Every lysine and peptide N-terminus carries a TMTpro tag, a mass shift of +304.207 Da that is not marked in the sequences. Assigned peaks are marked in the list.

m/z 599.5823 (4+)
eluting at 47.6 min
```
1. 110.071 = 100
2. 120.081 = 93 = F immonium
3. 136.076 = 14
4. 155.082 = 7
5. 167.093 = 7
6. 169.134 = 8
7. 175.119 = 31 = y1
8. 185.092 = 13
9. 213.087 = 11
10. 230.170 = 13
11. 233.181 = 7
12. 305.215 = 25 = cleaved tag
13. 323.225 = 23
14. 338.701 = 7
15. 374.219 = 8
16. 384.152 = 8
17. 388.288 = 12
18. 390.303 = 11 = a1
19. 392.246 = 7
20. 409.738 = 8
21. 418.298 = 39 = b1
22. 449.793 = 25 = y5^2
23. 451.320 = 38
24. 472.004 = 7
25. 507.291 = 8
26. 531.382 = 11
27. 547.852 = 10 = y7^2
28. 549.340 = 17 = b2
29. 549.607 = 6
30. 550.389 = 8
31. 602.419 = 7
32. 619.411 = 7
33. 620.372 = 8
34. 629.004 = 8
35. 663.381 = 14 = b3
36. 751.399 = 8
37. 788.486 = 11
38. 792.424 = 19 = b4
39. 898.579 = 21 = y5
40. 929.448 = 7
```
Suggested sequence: LMNEFTNM(ox)PVPPKPR [secure]
Formula: C95[13C]14H177N23[15N]4O28S2
Calculated monoisotopic mass: 2394.3049 Da
Precursor error: -2.0 ppm
Intensity explained: 44%
Bond coverage: 7 of 14
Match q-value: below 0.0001
From protein: Ubiquitin carboxyl-terminal hydrolase 10 (USP10, Q14694)
Location: 468-482
Measured neutral mass: 2394.300 Da
Order taken from the database: F5-M8, P9-V10, P11-P14

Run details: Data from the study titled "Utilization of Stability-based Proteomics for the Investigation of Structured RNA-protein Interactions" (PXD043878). Origin (species): Homo sapiens. Experimental condition: strain: LNCaP; material: nuclear lysate. For digestion, trypsin was used. Fragmentation was carried out by HCD, with Orbitrap Exploris 480 as the instrument.